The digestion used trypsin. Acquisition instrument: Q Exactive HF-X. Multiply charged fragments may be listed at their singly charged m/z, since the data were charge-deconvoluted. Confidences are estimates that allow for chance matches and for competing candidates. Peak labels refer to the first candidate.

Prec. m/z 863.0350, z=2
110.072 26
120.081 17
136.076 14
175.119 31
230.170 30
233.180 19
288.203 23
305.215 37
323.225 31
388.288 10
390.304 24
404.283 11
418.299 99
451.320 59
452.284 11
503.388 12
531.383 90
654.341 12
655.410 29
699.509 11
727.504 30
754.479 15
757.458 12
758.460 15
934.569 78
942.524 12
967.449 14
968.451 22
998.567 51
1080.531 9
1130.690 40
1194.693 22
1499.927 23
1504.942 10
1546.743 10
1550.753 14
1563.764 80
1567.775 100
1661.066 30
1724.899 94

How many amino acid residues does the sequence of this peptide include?
It has 10 residues.

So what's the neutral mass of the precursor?
First m/z − 1.00728, then × 2: 1724.055 Da.

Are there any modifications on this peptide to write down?
Yes, it has a TMTpro tag on the N-terminus, oxidation on M6 and a TMTpro tag on K10.

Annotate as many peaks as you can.
120.081: imm(F), 305.215: tag ion, 390.304: a_1, 418.299: b_1, 451.320: y_1, 503.388: a_2, 531.383: b_2, 655.410: y_3, 699.509: a_4, 727.504: b_4, 754.479: y_4, 934.569: y_6-CH4SO, 998.567: y_6, 1130.690: y_8-CH4SO, 1194.693: y_8

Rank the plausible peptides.
(+304.21)-LIPVPM(+15.99)VGFK(+304.21), 0.99

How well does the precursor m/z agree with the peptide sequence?
Compared with the calculated m/z (863.0351), the error amounts to -0.1 ppm.

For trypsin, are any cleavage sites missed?
No, none.

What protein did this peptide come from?
54 kDa nucleoporin (NUP54, A0A9F2R8A0), residues 142 to 151.

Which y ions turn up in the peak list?
y1, y3, y4, y6 and y8.